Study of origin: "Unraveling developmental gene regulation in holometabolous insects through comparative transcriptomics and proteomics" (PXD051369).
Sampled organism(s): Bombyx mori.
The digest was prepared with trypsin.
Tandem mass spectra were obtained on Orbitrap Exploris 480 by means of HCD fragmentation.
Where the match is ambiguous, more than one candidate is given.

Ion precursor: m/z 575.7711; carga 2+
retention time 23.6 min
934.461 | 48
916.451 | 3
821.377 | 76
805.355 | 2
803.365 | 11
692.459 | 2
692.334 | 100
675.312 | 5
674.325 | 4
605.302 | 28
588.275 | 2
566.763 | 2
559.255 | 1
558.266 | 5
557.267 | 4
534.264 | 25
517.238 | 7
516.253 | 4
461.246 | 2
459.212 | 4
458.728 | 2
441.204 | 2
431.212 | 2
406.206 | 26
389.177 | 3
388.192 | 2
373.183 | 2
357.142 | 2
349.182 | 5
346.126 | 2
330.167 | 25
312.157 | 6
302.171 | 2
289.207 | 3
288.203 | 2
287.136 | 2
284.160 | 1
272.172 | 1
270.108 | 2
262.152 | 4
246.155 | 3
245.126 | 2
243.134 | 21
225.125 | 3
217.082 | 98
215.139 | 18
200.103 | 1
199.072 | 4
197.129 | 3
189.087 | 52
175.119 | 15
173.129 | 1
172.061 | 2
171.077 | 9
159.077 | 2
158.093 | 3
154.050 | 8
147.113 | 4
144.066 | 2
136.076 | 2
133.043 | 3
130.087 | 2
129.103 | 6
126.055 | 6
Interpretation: SELESAQGSSR [confident, 99%]
Modifications: none; Molecular formula: C44H75N15O21; Mass error: +1.3 ppm; Cleavages seen: 9 of 10; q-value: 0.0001; Neutral mass: 1149.528 Da; Order taken from the database: S1-E2
Assignments: 692.334 is y7, 217.082 is b2, 821.377 is y8, 189.087 is a2, 934.461 is y9, 605.302 is y6, 406.206 is y4, 534.264 is y5, 330.167 is b3, 243.134 is internal-EL, 215.139 is internal-EL-CO, 175.119 is y1, 803.365 is y8-H2O, 517.238 is y5-NH3, 312.157 is b3-H2O, 675.312 is y7-NH3, 349.182 is y3, 459.212 is b4, 674.325 is y7-H2O, 199.072 is b2-H2O, 262.152 is y2, 516.253 is y5-H2O, 158.093 is y1-NH3, 916.451 is y9-H2O, 389.177 is y4-NH3, 225.125 is internal-EL-H2O, 159.077 is internal-SA, 566.763 is precursor-H2O^2, 245.126 is y2-NH3, 458.728 is y9-H2O^2, 431.212 is a4, 388.192 is y4-H2O, 287.136 is internal-SAQ, 302.171 is a3, 588.275 is y6-NH3, 200.103 is internal-AQ